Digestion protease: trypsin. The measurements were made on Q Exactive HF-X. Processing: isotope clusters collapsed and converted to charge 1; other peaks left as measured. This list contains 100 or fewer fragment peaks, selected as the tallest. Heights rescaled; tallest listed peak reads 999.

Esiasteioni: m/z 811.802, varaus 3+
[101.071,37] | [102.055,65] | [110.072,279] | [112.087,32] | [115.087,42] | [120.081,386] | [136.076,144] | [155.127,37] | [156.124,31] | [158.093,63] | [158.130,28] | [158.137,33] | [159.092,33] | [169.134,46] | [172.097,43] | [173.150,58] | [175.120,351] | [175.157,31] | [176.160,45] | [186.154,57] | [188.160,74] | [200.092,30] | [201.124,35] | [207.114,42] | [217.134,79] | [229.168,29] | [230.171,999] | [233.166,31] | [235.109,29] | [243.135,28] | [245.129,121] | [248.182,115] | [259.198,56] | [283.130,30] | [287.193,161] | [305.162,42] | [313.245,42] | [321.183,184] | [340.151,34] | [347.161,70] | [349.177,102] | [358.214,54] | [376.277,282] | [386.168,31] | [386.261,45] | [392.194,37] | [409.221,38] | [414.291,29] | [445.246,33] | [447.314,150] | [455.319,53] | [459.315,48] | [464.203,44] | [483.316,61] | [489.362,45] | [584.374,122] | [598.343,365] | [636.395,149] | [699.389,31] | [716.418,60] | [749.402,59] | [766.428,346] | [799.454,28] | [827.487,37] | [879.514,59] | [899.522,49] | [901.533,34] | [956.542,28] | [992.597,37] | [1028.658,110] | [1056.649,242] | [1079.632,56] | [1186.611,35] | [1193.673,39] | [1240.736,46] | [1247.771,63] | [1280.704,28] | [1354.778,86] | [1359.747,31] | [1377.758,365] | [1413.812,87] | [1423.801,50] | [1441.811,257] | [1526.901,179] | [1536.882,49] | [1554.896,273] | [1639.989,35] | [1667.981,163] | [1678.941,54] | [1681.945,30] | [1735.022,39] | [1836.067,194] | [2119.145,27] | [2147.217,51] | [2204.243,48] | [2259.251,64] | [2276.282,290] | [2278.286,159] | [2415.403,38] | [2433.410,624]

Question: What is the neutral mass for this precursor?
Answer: M = (m/z − 1.00728) × 3 = 2432.384 Da.

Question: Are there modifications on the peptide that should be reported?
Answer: Yes, record a TMT 6/10/11-plex tag on the N-terminus and a TMT 6/10/11-plex tag on K6.

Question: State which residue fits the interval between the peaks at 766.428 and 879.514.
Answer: The spacing comes out at 113.086. That corresponds to leucine or isoleucine (L/I), residue mass 113.084.

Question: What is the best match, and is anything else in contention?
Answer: (+229.16)-GPVDTK(+229.16)PSNSLIPFLSFR
Confidence: 0.99

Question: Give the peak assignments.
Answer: 112.087 imm(R-17), 120.081 imm(F), 158.093 y1-17, 175.120 y1, 201.124 int SL, 207.114 int SF-28, 217.134 int PF-28, 230.171 intact tag, 235.109 int SF, 245.129 int PF, 259.198 a1, 287.193 b1, 305.162 y2-17, 358.214 int IPF, 386.168 int PSNS, 392.194 y3-17, 409.221 y3, 445.246 int PFLS, 455.319 a3, 459.315 int TK(+229.16), 483.316 b3, 598.343 b4, 699.389 b5, 749.402 y6-17, 766.428 y6, 879.514 y7, 992.597 y8, 1028.658 a6, 1056.649 b6, 1079.632 y9, 1193.673 y10, 1240.736 b8, 1280.704 y11, 1354.778 b9, 1359.747 y12-18, 1377.758 y12, 1413.812 a10, 1423.801 b10-18, 1441.811 b10, 1526.901 a11, 1536.882 b11-18, 1554.896 b11, 1639.989 a12, 1667.981 b12, 1735.022 y13, 1836.067 y14, 2147.217 y17, 2433.410 prec

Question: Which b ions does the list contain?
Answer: b1, b3, b4, b5, b6, b8, b9, b10, b11 and b12.

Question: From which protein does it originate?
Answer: Serine/threonine-protein kinase MRCK gamma (CDC42BPG, Q6DT37), residues 802 to 819.

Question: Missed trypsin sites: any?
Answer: No site was missed.